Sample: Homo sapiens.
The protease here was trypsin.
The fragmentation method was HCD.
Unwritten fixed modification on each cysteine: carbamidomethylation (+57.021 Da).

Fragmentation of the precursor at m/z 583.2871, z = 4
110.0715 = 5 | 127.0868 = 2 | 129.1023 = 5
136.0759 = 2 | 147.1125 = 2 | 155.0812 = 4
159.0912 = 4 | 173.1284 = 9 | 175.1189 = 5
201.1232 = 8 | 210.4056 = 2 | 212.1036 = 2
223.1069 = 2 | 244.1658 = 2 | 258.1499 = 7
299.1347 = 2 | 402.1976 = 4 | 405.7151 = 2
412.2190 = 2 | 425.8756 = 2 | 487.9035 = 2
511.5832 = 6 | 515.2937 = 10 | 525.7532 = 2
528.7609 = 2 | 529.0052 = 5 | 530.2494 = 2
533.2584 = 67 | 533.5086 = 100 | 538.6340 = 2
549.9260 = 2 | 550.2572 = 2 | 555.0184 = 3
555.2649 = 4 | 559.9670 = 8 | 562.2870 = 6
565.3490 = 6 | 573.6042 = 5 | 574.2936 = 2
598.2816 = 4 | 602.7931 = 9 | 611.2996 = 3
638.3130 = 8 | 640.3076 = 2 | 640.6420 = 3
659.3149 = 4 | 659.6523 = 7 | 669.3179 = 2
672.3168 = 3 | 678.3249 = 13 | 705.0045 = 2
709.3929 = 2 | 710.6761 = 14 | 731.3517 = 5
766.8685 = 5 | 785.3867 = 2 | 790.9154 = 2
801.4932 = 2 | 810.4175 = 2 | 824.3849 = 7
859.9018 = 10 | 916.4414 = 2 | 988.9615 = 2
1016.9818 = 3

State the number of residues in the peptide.
The peptide is 22 residues long.

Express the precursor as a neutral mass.
(m/z − 1.00728) × 4 = 2329.119 Da.

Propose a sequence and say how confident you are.
1. LSPGGSLADAWAHQEGTHPKDR 0.99

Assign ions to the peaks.
110.0715 → H immonium
159.0912 → W immonium
173.1284 → a_2
175.1189 → y_1
201.1232 → b_2
212.1036 → int. PGG
258.1499 → y_4++
299.1347 → int. SPGG
402.1976 → y_10+++
405.7151 → y_7++
412.2190 → b_5
425.8756 → y_11+++
487.9035 → y_12+++
511.5832 → y_13+++
515.2937 → y_4
525.7532 → y_9-NH3++
533.2584 → y_20++++
533.5086 → y_20++++ isotope
549.9260 → y_14+++
550.2572 → y_14+++ isotope
555.0184 → y_21++++
555.2649 → y_21++++ isotope
573.6042 → y_15+++
602.7931 → y_10++
611.2996 → y_16+++
638.3130 → y_11++
640.3076 → y_17+++
640.6420 → y_17+++ isotope
659.3149 → y_18+++
659.6523 → y_18+++ isotope
678.3249 → y_19+++
710.6761 → y_20+++
731.3517 → y_12++
766.8685 → y_13++
810.4175 → y_7
824.3849 → y_14++
859.9018 → y_15++
916.4414 → y_16++
1016.9818 → y_19++